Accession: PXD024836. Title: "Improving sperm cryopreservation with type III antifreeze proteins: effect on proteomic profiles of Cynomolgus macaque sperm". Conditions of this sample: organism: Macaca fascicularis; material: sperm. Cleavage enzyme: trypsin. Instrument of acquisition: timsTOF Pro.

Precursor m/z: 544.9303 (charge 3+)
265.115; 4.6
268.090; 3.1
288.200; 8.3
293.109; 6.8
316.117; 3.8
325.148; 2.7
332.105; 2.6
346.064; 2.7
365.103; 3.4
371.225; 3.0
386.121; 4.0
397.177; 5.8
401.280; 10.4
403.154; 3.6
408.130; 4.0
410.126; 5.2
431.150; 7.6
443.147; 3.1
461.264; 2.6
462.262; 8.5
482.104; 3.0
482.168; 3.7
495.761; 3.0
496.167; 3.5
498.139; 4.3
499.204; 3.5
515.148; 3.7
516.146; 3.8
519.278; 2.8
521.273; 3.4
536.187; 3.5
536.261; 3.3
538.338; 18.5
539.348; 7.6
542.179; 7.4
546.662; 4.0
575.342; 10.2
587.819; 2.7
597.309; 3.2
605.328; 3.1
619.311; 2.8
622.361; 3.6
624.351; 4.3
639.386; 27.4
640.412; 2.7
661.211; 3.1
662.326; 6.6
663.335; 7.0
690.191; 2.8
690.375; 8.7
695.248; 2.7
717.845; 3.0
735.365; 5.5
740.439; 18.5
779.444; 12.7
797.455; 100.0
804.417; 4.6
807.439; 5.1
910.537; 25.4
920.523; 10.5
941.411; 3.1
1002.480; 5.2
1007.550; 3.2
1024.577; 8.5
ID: YEDSNNLGTTHLLR
Reliability: 99%
Also possible: nothing close
Modified residues: none
Theoretical neutral mass: 1631.7903 Da
Share of listed intensity explained: 59%
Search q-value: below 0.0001
Fragment assignments:
288.200: y2
401.280: y3
538.338: y4
639.386: y5
740.439: y6
797.455: y7
910.537: y8
1024.577: y9
735.365: y13^2
293.109: b2
408.130: b3
622.361: y5-NH3
779.444: y7-H2O
1007.550: y9-NH3
662.326: y12-NH3^2
265.115: a2
332.105: int. EDS
397.177: int. GTTH
431.150: int. DSNN